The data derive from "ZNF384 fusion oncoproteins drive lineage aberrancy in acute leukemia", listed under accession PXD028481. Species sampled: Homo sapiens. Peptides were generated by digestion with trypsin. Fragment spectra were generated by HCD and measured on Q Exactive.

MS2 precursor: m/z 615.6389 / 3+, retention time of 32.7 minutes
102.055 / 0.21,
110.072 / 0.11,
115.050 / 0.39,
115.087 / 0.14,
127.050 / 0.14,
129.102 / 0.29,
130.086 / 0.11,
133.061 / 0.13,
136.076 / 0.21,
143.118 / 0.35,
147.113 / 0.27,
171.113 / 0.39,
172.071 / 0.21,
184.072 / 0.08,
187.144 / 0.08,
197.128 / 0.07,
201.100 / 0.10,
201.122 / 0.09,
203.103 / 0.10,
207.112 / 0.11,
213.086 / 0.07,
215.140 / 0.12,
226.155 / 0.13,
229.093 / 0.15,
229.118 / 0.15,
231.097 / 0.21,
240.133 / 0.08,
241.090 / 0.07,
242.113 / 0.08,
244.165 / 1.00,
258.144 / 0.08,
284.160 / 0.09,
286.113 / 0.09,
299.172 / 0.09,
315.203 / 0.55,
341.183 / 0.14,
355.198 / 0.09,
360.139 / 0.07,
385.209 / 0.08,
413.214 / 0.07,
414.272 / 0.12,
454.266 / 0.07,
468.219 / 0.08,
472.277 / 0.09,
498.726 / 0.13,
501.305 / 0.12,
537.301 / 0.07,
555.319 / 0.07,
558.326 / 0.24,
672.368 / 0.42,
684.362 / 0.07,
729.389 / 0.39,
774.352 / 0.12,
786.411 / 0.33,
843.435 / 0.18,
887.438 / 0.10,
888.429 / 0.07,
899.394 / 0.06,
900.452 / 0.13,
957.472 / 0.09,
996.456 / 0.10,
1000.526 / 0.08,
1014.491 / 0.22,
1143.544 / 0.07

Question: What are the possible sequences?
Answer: VASTLTEEGGGGGGGGGSVAPK (0.99)

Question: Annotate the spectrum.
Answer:
ion	m/z
immonium E	102.055
int(GG)	115.050
y1-H2O	129.102
y1-NH3	130.086
a2	143.118
y1	147.113
b2	171.113
int(GGG)	172.071
int(TL-CO)	187.144
int(TL-H2O)	197.128
int(TE-CO)	203.103
int(TE-H2O)	213.086
int(TL)	215.140
y2-H2O	226.155
int(GGGG)	229.093
int(TE)	231.097
b3-H2O	240.133
y2	244.165
b3	258.144
y7-H2O 2+	299.172
y3	315.203
b4-H2O	341.183
int(SVAP)	355.198
int(TEE)	360.139
y11-H2O 2+	413.214
y4	414.272
b5-H2O	454.266
b5	472.277
y5	501.305
b6-H2O	555.319
y6	558.326
y8	672.368
b7-H2O	684.362
y9	729.389
y10	786.411
y11	843.435
b9	888.429
y12	900.452
y13	957.472
y14	1014.491
y15	1143.544

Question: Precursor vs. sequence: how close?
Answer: Theoretical m/z = 615.6377, thus error = +2.0 ppm.

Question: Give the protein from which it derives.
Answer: Zinc finger protein 384 (ZNF384, Q8TF68), residues 168 to 189.

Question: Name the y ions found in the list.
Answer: y1, y2, y3, y4, y5, y6, y8, y9, y10, y11, y12, y13, y14 and y15.

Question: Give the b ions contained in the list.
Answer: b2, b3, b5 and b9.